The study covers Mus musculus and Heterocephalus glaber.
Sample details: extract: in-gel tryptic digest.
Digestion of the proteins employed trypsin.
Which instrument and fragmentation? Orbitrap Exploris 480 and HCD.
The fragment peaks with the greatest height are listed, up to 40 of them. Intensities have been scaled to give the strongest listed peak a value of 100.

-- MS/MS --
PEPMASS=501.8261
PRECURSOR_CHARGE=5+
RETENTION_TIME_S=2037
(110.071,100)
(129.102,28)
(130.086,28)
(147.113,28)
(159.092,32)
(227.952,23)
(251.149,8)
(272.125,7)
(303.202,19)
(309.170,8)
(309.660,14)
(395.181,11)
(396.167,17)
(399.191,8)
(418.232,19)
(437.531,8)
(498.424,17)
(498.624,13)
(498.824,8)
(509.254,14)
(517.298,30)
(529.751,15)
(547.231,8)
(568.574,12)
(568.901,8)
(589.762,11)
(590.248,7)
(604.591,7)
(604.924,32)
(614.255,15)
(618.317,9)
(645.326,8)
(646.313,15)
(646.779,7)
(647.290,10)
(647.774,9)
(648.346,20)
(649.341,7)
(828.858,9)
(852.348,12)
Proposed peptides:
1. QFHLHWGSSDDHGSEHMVDGVK - 0.90
Formula: C108H153N33O35S
Intensity explained: 76%
Backbone bonds with an ion: 8 of 21
Precursor neutral mass: 2504.094 Da
Matched peaks:
110.071: immonium H
129.102: y1-H2O
130.086: y1-NH3
147.113: y1
159.092: immonium W
251.149: HL internal
272.125: VDG internal
303.202: y3
395.181: b3-H2O
396.167: b3-NH3
399.191: y11+++
418.232: y4
437.531: b11+++
498.424: prec-NH3^5
498.624: prec-NH3^5 isotope
498.824: prec-NH3^5 2nd isotope
509.254: b4-NH3
517.298: y5
529.751: y10++
589.762: b10-NH3++
645.326: b5-H2O
646.313: b5-NH3
646.779: b11-H2O++
647.290: y12-NH3++
648.346: y6
828.858: y16++
852.348: b15-NH3++